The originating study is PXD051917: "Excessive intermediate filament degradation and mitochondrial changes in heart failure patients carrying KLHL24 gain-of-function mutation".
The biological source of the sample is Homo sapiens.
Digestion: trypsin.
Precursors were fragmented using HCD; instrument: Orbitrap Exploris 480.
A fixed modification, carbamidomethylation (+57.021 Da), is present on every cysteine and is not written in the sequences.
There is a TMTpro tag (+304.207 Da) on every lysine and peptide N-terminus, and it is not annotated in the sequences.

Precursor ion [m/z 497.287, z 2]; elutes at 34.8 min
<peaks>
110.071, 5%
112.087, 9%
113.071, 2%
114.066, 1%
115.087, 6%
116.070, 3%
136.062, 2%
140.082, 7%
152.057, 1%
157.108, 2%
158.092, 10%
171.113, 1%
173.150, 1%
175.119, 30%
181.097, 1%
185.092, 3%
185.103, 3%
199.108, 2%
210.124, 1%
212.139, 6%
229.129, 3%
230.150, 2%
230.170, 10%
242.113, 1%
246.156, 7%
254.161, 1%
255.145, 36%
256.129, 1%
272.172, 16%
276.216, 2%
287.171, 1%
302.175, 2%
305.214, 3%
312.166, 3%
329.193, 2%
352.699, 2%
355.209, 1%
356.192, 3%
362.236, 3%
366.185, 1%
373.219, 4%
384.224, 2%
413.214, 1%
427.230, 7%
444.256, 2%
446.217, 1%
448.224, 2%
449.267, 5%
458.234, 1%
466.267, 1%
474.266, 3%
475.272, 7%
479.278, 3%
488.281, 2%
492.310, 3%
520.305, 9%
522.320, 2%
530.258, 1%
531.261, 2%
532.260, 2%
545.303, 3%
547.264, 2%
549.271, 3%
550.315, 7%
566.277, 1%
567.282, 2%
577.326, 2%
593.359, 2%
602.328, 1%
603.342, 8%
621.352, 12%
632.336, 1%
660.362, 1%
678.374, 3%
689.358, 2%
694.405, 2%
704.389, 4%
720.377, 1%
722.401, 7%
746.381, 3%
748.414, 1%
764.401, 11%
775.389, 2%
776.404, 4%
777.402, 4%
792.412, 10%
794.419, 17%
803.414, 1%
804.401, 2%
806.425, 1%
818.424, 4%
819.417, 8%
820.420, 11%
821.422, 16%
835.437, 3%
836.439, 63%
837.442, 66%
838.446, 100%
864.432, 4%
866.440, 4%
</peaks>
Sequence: GSATTPR
Estimated confidence: 99%
Alternative assignments: none
Elemental formula: C35[13C]7H73N11[15N]2O14
Intensity explained: 27%
Species: Homo sapiens
Order taken from the database: none
Assigned peaks: y1 +R = 175.12; y2 +P = 272.17; y3 +T = 373.22; y4 +T = 474.27; y5 +A = 545.30; y6 +S = 632.34; b1 +G = 362.24; b2 +S = 449.27; b3 +A = 520.31; b4 +T = 621.35; b5 +T = 722.40; y1-H2O = 157.11; y1-NH3 = 158.09; y2-H2O = 254.16; y2-NH3 = 255.15; y3-H2O = 355.21; y3-NH3 = 356.19; b4-H2O = 603.34; b5-H2O = 704.39; a3 = 492.31; a4 = 593.36; a5 = 694.41; precursor-H2O++ = 488.28; imm. R-NH3 = 112.09; cleaved tag = 305.21